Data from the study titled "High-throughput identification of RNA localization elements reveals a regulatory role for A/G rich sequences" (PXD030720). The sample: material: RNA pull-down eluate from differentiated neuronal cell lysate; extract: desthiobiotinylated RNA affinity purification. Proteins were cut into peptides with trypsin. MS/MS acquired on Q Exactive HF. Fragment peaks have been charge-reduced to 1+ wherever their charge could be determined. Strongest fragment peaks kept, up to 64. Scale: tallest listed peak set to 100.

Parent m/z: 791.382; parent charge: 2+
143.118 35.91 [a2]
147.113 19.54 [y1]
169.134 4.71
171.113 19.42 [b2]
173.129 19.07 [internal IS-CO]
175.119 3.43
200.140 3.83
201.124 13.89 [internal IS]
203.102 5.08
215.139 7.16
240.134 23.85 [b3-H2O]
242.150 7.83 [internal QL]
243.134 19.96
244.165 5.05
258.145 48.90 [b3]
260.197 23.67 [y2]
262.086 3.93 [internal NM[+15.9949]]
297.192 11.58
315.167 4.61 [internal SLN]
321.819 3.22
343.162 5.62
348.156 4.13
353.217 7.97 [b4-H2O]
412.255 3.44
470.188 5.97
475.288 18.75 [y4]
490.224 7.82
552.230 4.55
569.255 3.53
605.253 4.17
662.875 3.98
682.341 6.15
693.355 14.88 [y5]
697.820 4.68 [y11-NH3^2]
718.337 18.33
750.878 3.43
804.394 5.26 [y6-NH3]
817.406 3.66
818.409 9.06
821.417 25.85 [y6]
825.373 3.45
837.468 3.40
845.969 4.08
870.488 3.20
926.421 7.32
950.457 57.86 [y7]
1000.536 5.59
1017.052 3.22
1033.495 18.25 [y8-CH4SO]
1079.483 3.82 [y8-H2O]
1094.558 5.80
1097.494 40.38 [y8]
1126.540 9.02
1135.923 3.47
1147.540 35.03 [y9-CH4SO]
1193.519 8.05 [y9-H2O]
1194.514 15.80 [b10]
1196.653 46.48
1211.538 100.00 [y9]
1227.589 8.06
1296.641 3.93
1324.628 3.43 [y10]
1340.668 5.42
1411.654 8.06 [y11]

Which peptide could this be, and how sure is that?
1) GISLNM[+15.9949]EQW[+31.9898]SQLK - fairly confident

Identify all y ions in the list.
y1, y2, y4, y5, y6, y7, y8, y9, y10 and y11.

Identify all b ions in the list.
b2, b3 and b10.

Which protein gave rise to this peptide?
Activated RNA polymerase II transcriptional coactivator p15 (Sub1, P11031), residues 102 to 114.